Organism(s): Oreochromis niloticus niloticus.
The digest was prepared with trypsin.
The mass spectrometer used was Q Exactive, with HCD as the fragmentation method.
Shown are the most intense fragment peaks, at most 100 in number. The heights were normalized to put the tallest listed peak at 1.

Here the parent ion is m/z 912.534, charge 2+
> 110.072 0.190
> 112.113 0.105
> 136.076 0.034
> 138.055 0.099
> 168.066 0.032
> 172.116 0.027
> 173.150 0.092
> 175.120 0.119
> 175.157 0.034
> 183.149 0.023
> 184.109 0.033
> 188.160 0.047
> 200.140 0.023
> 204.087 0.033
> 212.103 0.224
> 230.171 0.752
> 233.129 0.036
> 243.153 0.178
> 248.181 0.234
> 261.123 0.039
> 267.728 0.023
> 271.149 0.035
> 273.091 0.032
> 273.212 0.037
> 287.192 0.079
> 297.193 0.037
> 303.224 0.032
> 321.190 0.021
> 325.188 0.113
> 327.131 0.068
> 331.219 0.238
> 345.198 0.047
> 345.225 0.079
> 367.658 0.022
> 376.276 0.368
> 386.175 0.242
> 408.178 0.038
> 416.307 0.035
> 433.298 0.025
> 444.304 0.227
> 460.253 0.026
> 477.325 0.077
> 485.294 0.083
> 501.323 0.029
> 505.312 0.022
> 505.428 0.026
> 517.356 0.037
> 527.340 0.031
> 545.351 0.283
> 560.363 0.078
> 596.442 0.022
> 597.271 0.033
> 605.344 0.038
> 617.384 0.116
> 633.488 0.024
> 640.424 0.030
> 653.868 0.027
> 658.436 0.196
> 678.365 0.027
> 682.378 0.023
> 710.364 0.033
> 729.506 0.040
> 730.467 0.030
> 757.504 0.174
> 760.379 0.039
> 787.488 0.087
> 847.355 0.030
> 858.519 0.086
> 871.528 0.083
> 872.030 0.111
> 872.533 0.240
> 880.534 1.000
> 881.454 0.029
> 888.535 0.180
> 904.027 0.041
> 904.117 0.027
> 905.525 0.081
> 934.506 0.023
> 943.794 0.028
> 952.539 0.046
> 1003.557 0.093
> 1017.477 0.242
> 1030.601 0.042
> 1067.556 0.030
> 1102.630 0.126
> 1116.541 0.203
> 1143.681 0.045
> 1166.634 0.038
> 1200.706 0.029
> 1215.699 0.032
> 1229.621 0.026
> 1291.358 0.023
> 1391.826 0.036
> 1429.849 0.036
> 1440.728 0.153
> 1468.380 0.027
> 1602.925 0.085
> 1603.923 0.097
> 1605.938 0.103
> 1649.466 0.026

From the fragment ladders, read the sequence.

For precursor m/z 912.534 and charge 2+: neutral mass 1823.053 Da.

y series | from C-terminus | start H2O + H+ (19.018):
y1 376.276: +357.258 = K(+229.16)
y2 477.325: +101.049 = T
y ion 952.539: +475.214 = an open gap
y ion 1067.556: +115.017 = D
y ion 1166.634: +99.078 = V
MH+ minus the last y ion: 657.43 = an open gap

Start at 1.007 (a proton) and follow the b series from the N-terminus:
b1 331.219: +330.212 = T with the terminal +229.16
b2 444.304: +113.085 = L/I
b3 545.351: +101.047 = T
b4 658.436: +113.085 = L/I
b5 757.504: +99.068 = V
b6 872.533: +115.029 = D
b8 1030.601: +158.068 = a gap consistent with A + S, or G + T
b9 1143.681: +113.080 = L/I
b10 1200.706: +57.025 = G
Step from the final b ion to the whole peptide (MH+ - H2O): 605.34 = an open gap

b 1200.706 plus y 477.325 differs from the neutral mass plus two protons by 147.04 = M(+15.99)

These singly charged ions give only part of the sequence: (+229.16)-TLTLVD<158.068>LGM(+15.99)TK(+229.16). Read L as L or I.

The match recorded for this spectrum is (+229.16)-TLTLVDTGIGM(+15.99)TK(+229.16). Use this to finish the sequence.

Gap 158.068 -> TG (158.069)
Whole peptide: calculated 1823.048 Da, measured 1823.053.

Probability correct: 99%
Fragment assignments: 880.534 precursor-64^2+, 230.171 cleaved tag, 376.276 y1, 545.351 b3, 872.533 b6, 331.219 b1, 444.304 b2, 658.436 b4, 888.535 y7-64, 757.504 b5, 1102.630 y9-64, 617.384 y4-64, 787.488 y6-64, 560.363 y3-64, 477.325 y2, 952.539 y7, 1143.681 b9, 1030.601 b8, 904.027 precursor-17^2+, 729.506 a5, 1166.634 y9, 517.356 a3, 1429.849 y12-64, 416.307 a2, 303.224 a1, 527.340 b3-18, 640.424 b4-18, 1067.556 y8, 730.467 y5-64, 1200.706 b10, 682.378 y11-17^2+